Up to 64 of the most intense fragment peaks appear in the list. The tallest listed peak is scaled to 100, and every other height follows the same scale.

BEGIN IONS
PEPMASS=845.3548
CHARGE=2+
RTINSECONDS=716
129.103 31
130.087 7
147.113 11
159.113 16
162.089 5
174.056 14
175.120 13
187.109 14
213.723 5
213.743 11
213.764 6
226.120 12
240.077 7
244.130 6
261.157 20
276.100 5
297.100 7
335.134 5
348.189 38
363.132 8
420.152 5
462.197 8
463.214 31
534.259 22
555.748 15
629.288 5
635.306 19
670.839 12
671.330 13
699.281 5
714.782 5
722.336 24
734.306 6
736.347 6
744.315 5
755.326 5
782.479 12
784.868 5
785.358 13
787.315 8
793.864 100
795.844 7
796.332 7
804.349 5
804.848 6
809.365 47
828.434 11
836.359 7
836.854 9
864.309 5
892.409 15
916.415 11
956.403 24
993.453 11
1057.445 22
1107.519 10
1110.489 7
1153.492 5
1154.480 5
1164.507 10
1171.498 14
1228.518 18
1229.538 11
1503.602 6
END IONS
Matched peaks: y1-H2O at 129.103, y1-NH3 at 130.087, y1 at 147.113, a2 at 159.113, b2 at 187.109, b3-H2O at 226.120, b3 at 244.130, y2 at 261.157, int GW(diox) at 276.100, y3 at 348.189, int SGW(diox) at 363.132, int SGW(diox)G at 420.152, b4 at 462.197, y4 at 463.214, y5 at 534.259, y6 at 635.306, y13-H2O^2 at 714.782, y7 at 722.336, b7 at 734.306, y15-NH3^2 at 787.315, y8 at 809.365, p-H2O^2 at 836.359, p-NH3^2 at 836.854, b8-NH3 at 864.309, y9-CH4SO at 892.409, y9 at 956.403, y10-CH4SO at 993.453, y10 at 1057.445, y11-H2O at 1153.492, y11-NH3 at 1154.480, y11 at 1171.498, y12 at 1228.518, y14 at 1503.602
Top candidate: VSGW(diox)GNTM(ox)SSTADSNK
ID confidence: highly likely
Error: +0.2 ppm
Bond coverage: 14 of 15

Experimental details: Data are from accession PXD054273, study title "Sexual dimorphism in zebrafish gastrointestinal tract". Organism of origin: Danio rerio. The proteins had been digested by trypsin. Acquired on Q Exactive HF with HCD.